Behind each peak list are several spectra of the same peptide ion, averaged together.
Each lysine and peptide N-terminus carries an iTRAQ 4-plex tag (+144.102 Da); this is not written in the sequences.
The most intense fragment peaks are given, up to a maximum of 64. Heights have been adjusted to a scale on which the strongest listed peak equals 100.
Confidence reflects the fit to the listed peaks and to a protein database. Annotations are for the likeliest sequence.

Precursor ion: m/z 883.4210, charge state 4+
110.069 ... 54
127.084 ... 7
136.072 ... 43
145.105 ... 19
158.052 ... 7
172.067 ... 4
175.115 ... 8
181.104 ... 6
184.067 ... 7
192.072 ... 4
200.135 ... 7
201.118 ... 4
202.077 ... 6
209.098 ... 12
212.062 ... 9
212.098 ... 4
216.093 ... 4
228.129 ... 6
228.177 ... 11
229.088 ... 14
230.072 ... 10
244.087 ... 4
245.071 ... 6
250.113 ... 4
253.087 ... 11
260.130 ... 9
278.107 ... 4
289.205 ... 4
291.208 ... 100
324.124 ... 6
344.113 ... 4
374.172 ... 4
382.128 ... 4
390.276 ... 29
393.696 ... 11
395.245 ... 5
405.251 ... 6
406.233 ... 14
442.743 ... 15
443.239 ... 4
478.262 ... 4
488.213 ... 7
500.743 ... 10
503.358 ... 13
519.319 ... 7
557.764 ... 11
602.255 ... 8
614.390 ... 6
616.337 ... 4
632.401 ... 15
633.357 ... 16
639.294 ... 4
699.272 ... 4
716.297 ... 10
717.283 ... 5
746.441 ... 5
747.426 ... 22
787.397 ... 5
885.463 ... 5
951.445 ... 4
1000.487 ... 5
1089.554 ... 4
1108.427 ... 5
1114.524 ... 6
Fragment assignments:
291.208 → y1 +K
390.276 → y2 +V
503.358 → y3 +I
632.401 → y4 +E
747.426 → y5 +D
442.743 → y6^2 +H
478.262 → y7^2 +A
260.130 → b1 +D
374.172 → b2 +N
488.213 → b3 +N
602.255 → b4 +N
716.297 → b5 +N
1108.427 → b8 +YND
614.390 → y4-H2O
699.272 → b5-NH3
181.104 → AH-CO internal
202.077 → ND-CO internal
209.098 → AH internal
216.093 → NE-CO internal
229.088 → NN internal
230.072 → ND internal
244.087 → NE internal
245.071 → DE internal
250.113 → NY-CO internal
253.087 → HD internal
278.107 → NY internal
324.124 → DAH internal
382.128 → HDE internal
110.069 → imm(H)
136.072 → imm(Y)
145.105 → whole tag
443.239 → y6^2+i
ID: DNNNNYNDIQNENRDLEQIDAHDEIVK (prob. 99%)
Elemental formula: C140[13C]6H228N44[15N]2O56 | Explained intensity: 69%

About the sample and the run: The sample derives from Plasmodium falciparum. The technique used to fragment the peptides was HCD.